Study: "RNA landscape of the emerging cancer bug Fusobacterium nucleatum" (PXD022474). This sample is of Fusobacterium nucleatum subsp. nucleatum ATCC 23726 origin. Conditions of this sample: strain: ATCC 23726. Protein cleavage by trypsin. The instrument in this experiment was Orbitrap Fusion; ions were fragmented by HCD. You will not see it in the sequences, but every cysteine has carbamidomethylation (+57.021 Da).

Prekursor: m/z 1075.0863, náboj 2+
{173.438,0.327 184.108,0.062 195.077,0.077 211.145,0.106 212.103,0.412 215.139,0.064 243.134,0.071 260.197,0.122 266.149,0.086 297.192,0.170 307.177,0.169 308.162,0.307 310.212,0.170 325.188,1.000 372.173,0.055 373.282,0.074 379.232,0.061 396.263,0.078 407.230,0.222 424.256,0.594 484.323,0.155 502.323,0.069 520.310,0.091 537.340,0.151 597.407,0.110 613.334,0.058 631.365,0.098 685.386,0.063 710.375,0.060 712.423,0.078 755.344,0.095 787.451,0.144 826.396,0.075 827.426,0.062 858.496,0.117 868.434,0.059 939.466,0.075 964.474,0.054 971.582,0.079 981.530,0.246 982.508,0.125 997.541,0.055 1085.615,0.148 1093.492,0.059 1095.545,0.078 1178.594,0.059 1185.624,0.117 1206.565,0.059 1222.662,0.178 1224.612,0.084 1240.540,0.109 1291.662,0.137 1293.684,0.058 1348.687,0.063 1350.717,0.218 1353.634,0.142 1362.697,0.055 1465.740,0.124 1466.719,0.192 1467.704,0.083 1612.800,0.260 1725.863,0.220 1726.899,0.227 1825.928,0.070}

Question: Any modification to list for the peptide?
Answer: The answer is no.

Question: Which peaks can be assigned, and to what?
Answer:
y_2 260.197
y_3 373.282
y_4 502.323
y_5 631.365
y_7 787.451
y_8 858.496
y_9 971.582
y_10 1085.615
y_11 1222.662
y_13 1350.717
y_14 1465.740
b_2 212.103
b_3 325.188
b_4 424.256
b_5 537.340
b_11 1178.594
b_12 1291.662
b_13 1362.697
b_14++ 710.375
y_6-H2O 712.423
b_2-NH3 195.077
b_3-H2O 307.177
b_3-NH3 308.162
b_4-NH3 407.230
b_5-NH3 520.310
a_2 184.108
a_3 297.192
a_4 396.263
int PL 211.145
int EL-CO 215.139
int EL 243.134
int PLV 310.212

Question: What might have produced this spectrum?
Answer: NPLVIFDGAHNLAGVEELIK, almost certain, 99%